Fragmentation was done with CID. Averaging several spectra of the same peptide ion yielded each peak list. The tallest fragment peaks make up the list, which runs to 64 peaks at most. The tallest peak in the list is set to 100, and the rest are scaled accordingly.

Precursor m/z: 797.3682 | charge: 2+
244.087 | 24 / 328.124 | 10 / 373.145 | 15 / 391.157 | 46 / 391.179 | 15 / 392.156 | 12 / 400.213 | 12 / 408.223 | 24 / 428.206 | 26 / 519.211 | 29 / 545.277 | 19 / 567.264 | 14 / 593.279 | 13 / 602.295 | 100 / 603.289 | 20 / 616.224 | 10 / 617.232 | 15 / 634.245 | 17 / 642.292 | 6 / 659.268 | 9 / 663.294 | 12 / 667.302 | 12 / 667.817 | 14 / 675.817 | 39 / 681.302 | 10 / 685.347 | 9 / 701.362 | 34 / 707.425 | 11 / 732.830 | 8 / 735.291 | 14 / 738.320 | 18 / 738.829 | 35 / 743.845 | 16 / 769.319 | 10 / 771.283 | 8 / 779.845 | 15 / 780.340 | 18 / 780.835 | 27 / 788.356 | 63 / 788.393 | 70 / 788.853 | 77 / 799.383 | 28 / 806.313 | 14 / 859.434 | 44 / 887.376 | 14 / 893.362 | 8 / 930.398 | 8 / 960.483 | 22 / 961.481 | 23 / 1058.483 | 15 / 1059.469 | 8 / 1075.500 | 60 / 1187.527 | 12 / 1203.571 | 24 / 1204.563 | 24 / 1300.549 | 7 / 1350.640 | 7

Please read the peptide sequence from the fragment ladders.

Charge 2+ and m/z 797.3682 put the neutral mass of the precursor at 1592.722 Da.

y series | from C-terminus | start H2O + H+ (19.018):
y(n) 408.223: +389.205 = a stretch that the mass alone does not identify
y(n) 545.277: +137.054 = H
y(n) 602.295: +57.018 = G
y(n) 701.362: +99.067 = V
y(n) 788.393: +87.031 = S
y(n) 859.434: +71.041 = A
y(n) 960.483: +101.049 = T
y(n) 1075.500: +115.017 = D
y(n) 1203.571: +128.071 = Q
y(n) 1350.640: +147.069 = F
From the end of the y ladder to the whole peptide (MH+): 243.09 = a gap that may be D + Q, or E + N, or G + W (this step gives no order)

b ladder as read from the N-terminus, with a proton (1.007) as the base:
b2 244.087: +243.080 = a gap that may be D + Q, or E + N (this step gives no order)
b3 391.157: +147.070 = F
b4 519.211: +128.054 = Q
b5 634.245: +115.034 = D
b6 735.291: +101.046 = T
b7 806.313: +71.022 = A
b8 893.362: +87.049 = S
b(n) 1300.549: +407.187 = a stretch that the mass alone does not identify
What remains between the final b ion and the whole peptide (MH+, less water)? 275.17 = a gap that may be F + K (this step gives no order)

Joining the ladders at b 1300.549 and y 408.223: 114.04 = N

Result: (243.080 Da)FQDTASVGHN(275.17 Da), incomplete where a mass is shown.

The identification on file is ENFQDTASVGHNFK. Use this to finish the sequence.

The gap of 243.080 is EN, calculated 243.086.
The gap of 275.17 is FK, calculated 275.163.
Its calculated mass is 1592.722 Da, and the precursor gives 1592.722.

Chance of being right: 0.99
Marked peaks:
602.295  y5
788.853  precursor-NH3²⁺
788.393  y7
788.356  precursor-H2O²⁺
1075.500  y10
391.157  b3
859.434  y8
675.817  y12²⁺
701.362  y6
519.211  b4
1203.571  y11
1204.563  y11 13C
244.087  b2
408.223  y3
961.481  y9 13C
960.483  y9
603.289  y5 13C
545.277  y4
634.245  b5
617.232  b5-NH3
373.145  b3-H2O
1058.483  y10-NH3
391.179  y3-NH3
806.313  b7
735.291  b6
593.279  y11-H2O²⁺
667.302  y12-NH3²⁺
392.156  b3 13C
616.224  b5-H2O
893.362  b8
1059.469  y10-NH3 13C
732.830  y13²⁺
1300.549  b12
1350.640  y12